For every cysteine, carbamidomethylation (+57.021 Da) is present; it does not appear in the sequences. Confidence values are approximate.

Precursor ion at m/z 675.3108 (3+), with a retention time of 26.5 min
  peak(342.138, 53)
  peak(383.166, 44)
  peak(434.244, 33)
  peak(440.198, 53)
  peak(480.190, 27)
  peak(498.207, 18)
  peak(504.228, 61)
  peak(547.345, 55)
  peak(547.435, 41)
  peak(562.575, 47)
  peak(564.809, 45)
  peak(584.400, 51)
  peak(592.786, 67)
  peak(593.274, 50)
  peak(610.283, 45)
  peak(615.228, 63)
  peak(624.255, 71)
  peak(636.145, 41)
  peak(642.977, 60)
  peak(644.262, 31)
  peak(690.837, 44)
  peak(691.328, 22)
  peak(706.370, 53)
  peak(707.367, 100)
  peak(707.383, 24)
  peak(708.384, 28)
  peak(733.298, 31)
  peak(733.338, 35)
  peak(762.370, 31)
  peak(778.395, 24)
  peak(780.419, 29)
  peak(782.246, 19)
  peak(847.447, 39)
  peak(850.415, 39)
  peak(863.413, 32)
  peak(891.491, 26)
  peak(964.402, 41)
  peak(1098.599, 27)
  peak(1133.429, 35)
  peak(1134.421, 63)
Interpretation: ANNSQEPS[Phospho]PQLASSVASTR (confidence 90%)
Mods: phosphorylation on S8 | Precursor mass error: +4.8 ppm | Bond coverage: 5 of 18 | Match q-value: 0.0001 | Measured neutral mass: 2022.911 Da | Order not shown by the fragments: A1-E6, P7-Q10, S13-V15, A16-R19
Assignments:
707.367,y7
706.370,y14-98^2
690.837,y13^2
1133.429,b10
434.244,y4
644.262,b6
1098.599,y11-18
891.491,y9
778.395,y8

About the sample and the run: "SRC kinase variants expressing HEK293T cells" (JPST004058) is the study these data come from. Species: Homo sapiens. Sample details: strain: HEK293T; material: cell lysate; extract: TiO2 phosphopeptide enrichment. Digestion of the proteins employed trypsin.